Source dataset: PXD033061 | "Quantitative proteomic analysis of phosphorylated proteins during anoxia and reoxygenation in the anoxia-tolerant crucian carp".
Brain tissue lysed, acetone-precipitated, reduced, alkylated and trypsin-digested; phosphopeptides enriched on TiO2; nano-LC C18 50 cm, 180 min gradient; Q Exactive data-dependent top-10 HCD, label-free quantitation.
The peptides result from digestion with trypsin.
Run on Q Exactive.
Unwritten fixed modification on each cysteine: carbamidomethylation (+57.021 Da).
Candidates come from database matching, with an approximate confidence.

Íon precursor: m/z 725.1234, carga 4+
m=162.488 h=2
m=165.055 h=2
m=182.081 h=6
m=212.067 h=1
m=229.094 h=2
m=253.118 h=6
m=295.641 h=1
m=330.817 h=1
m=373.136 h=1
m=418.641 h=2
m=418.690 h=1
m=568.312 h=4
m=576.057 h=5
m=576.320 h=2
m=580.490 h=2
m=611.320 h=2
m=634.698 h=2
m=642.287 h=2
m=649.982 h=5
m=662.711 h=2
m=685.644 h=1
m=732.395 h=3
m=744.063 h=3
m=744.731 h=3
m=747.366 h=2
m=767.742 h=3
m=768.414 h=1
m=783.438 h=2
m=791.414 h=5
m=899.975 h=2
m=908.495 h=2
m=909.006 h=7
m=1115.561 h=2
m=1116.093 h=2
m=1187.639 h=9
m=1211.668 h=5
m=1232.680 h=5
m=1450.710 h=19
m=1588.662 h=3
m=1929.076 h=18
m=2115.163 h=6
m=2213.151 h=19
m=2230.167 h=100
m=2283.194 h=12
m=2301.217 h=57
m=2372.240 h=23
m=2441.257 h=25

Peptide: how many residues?
The peptide is 26 residues long.

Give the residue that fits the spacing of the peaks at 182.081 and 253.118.
The spacing of 71.037 matches alanine (A), whose residue mass is 71.037.

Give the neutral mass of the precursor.
With 1.00728 as the proton mass, (m/z − 1.00728) × 4 = 2896.464 Da.

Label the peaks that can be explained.
182.08 = y(1) | 212.07 = b(2)-NH3 | 229.09 = b(2) | 253.12 = y(2) | 373.14 = internal GEDA | 568.31 = b(15)+++ | 662.71 = b(18)+++ | 744.06 = b(20)+++ | 767.74 = b(21)+++ | 783.44 = b(14)++ | 791.41 = b(7) | 899.98 = b(16)-NH3++ | 908.50 = b(16)++ | 1232.68 = b(11) | 1929.08 = b(17) | 2115.16 = b(19) | 2213.15 = b(20)-NH3 | 2230.17 = b(20) | 2283.19 = b(21)-H2O | 2301.22 = b(21) | 2372.24 = b(22)

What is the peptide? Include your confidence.
NNKPVHTTILNPHVHLIGEDAACIAY
Conf.: 99%

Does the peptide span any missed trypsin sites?
Missed cleavages: none.

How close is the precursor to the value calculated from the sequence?
Taking 725.1236 as the calculated m/z, the error equals -0.3 ppm.

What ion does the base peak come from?
m/z 2230.167 is due to b(20), that is, the first 20 residues (NNKPVHTTILNPHVHLIGED), charge 1+.

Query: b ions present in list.
b2, b7, b11, b14, b15, b16, b17, b18, b19, b20, b21 and b22.